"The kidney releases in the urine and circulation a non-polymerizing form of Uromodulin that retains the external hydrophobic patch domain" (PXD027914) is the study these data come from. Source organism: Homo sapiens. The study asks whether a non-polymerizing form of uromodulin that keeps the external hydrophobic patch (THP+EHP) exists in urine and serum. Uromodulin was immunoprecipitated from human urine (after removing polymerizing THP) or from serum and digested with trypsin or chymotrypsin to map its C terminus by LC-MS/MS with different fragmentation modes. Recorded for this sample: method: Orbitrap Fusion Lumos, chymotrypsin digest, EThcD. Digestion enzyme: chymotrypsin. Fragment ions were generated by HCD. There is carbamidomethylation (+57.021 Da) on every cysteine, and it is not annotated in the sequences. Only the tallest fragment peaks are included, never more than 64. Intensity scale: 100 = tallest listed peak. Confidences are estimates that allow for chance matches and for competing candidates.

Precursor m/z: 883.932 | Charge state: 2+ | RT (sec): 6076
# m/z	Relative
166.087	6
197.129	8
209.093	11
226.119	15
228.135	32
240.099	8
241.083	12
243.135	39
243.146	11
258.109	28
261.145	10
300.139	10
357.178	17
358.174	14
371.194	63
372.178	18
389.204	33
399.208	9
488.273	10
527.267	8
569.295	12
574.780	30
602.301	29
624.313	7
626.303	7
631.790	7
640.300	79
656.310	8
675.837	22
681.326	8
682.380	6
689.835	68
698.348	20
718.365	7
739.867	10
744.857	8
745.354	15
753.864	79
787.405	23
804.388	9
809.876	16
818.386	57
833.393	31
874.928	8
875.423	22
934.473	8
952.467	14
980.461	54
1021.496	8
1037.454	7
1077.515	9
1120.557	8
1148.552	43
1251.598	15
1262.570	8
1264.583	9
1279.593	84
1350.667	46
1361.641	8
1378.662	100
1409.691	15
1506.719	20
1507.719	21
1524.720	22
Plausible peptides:
1) NKDGFRDFPAMVQEL [99%]
Mods: none | Formula: C78H119N21O24S | Cleavages seen: 11 of 14 | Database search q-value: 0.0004 | From protein: Lysosomal alpha-glucosidase (GAA, P10253) | Residues: 417-431 | Protein's organism: Homo sapiens | Precursor neutral mass: 1765.849 Da | Order taken from the database: N1-K2, G4-R6
Marked peaks: 1378.662 b12 | 1279.593 b11 | 640.300 b11²⁺ | 753.864 b13²⁺ | 689.835 b12²⁺ | 371.194 y3-H2O | 818.386 b14²⁺ | 980.461 b8 | 1350.667 a12 | 1148.552 b10 | 243.135 y2-H2O | 389.204 y3 | 228.135 int VQ | 833.393 b7 | 574.780 b10²⁺ | 258.109 int QE | 787.405 y7 | 875.423 prec-NH3²⁺ | 1524.720 y13 | 1507.719 b13 M+1 | 1506.719 b13 | 372.178 y3-NH3 | 357.178 int VQE | 809.876 b14-NH3²⁺ | 1251.598 a11 | 226.119 b2-NH3 | 745.354 b13-NH3²⁺ | 1409.691 y12 | 952.467 a8 | 358.174 b3 | 243.146 b2 | 261.145 y2 | 300.139 int PAM | 488.273 y4 | 1077.515 b9 | 399.208 int PAMV | 744.857 b13-H2O²⁺ | 527.267 int PAMVQ | 681.326 b12-NH3²⁺ | 1361.641 b12-NH3 | 656.310 int PAMVQE | 934.473 y8 | 240.099 int QE-H2O | 1120.557 a10 | 1262.570 b11-NH3 | 874.928 prec-H2O²⁺ | 631.790 b11-NH3²⁺ | 718.365 b6